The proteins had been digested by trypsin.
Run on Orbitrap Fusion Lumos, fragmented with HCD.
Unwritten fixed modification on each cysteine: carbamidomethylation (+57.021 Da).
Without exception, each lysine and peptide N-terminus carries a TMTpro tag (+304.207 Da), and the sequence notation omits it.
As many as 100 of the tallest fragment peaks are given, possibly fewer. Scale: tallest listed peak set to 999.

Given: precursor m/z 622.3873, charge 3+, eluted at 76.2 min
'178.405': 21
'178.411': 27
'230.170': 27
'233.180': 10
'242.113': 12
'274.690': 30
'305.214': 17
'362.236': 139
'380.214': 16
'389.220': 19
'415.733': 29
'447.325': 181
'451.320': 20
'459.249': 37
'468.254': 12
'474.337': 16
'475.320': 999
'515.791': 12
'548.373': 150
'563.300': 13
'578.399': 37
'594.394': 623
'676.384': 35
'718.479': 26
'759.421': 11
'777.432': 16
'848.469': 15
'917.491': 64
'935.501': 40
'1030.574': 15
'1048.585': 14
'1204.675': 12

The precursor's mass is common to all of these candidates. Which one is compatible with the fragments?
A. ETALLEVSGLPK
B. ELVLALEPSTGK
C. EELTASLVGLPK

C, EELTASLVGLPK. Matched ions (b and y): 5 for A, 1 for B and 11 for C.

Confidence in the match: fairly confident, 90%
Peak annotations: 451.320 -> y_1; 548.373 -> y_2; 274.690 -> y_2^2; 718.479 -> y_4; 563.300 -> b_2; 676.384 -> b_3; 777.432 -> b_4; 848.469 -> b_5; 935.501 -> b_6; 1048.585 -> b_7; 1204.675 -> b_9; 759.421 -> b_4-18; 917.491 -> b_6-18; 1030.574 -> b_7-18; 305.214 -> intact tag